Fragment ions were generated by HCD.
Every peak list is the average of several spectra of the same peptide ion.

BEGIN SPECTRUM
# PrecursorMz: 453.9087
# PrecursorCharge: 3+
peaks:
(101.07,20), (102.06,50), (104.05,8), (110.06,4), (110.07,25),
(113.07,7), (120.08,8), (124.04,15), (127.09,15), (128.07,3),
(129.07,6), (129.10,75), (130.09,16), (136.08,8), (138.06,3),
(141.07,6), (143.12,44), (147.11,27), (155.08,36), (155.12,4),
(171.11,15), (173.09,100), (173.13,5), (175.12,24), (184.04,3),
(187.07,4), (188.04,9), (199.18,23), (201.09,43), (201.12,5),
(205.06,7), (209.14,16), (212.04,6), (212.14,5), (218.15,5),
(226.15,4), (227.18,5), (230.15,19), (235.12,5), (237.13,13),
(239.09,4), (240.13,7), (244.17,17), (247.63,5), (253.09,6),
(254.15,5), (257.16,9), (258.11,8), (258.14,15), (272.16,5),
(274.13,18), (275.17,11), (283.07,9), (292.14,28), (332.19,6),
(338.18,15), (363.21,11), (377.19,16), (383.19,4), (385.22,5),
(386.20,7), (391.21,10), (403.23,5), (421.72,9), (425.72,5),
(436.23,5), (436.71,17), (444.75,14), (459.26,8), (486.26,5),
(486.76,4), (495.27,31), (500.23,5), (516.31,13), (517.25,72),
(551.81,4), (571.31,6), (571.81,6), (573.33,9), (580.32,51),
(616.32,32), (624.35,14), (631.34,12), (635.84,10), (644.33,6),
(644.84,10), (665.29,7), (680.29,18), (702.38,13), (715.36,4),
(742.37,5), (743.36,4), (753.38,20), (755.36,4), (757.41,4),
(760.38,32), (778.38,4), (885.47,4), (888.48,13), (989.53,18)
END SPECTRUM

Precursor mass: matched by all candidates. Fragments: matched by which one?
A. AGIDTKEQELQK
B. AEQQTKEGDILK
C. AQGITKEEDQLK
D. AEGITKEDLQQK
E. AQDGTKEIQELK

It's D: AEGITKEDLQQK.

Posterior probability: 99%
Ions assigned: 101.07 imm(Q), 102.06 imm(E), 129.10 y1-H2O, 130.09 y1-NH3, 147.11 y1, 173.09 a2, 201.09 b2, 254.15 int GIT-H2O, 257.16 y2-H2O, 258.11 b3, 258.14 y2-NH3, 272.16 int GIT, 275.17 y2, 385.22 y3-H2O, 386.20 y3-NH3, 403.23 y3, 436.23 y7-NH3++, 444.75 y7++, 486.26 y8-H2O++, 486.76 y8-NH3++, 495.27 y8++, 516.31 y4, 551.81 y9++, 571.31 y10-H2O++, 571.81 y10-NH3++, 580.32 y10++, 631.34 y5, 635.84 y11-H2O++, 644.84 y11++, 742.37 y6-H2O, 743.36 y6-NH3, 760.38 y6, 888.48 y7, 989.53 y8